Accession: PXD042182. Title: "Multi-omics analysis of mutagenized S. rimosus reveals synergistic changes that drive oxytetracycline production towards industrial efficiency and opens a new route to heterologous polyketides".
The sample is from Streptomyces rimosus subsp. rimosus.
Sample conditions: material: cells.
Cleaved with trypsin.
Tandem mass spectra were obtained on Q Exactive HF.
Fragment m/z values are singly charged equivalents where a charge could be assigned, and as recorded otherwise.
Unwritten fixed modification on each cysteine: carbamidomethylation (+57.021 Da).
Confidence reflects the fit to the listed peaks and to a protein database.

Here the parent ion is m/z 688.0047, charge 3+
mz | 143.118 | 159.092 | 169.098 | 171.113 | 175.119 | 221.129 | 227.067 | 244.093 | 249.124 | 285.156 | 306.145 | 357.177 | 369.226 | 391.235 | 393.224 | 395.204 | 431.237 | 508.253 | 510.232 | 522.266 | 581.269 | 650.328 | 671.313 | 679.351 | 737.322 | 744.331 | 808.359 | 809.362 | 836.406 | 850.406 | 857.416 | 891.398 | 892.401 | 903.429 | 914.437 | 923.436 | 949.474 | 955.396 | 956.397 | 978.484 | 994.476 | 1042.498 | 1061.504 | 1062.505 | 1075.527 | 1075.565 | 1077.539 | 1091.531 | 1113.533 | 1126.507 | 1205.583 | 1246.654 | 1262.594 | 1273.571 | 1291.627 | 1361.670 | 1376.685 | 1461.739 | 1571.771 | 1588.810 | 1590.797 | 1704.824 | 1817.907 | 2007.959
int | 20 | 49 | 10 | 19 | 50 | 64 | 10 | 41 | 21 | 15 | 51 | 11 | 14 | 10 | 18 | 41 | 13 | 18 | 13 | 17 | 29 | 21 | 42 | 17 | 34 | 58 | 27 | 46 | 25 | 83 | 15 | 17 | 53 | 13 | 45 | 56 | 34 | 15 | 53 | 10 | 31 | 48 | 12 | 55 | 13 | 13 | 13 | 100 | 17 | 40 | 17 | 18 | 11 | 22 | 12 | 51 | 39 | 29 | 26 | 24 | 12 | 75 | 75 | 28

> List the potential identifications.
VVDHDLGNVAGAGLYADGYR [confident]

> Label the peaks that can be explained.
* 175.119 = y1
* 395.204 = y3
* 510.232 = y4
* 581.269 = y5
* 744.331 = y6
* 857.416 = y7
* 914.437 = y8
* 1042.498 = y10
* 1113.533 = y11
* 850.406 = b8
* 949.474 = b9
* 1077.539 = b11
* 1205.583 = b13
* 923.436 = y18-H2O++
* 244.093 = internal ADG
* 285.156 = internal LGN

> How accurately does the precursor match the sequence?
The calculated m/z comes out at 688.0045, for an error of +0.3 ppm.

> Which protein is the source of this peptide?
Dihydrolipoyl dehydrogenase (lpd2, A0ABY3Z5H4), residues 397 to 416.

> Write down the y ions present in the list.
y1, y3, y4, y5, y6, y7, y8, y10 and y11.

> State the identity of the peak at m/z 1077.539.
The ion at m/z 1077.539 is b11, corresponding to the first 11 residues (VVDHDLGNVAG), charge 1+.